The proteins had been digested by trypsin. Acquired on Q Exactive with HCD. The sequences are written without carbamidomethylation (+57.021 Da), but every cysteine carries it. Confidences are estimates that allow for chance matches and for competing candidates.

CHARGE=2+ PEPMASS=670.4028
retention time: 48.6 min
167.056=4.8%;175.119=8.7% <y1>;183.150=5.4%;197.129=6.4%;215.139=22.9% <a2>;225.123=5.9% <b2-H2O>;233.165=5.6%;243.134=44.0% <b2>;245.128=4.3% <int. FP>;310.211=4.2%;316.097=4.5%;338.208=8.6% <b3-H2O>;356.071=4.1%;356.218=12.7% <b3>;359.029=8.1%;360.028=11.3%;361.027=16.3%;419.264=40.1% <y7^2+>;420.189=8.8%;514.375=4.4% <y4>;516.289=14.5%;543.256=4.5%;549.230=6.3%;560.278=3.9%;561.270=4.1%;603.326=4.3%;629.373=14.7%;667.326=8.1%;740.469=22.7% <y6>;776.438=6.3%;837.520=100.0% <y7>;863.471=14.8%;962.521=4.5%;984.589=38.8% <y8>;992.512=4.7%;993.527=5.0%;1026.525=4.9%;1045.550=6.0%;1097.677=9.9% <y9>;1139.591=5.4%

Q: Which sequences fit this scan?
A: ELIFPPELLLR (99%)

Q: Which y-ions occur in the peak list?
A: y1, y4, y6, y7, y8 and y9.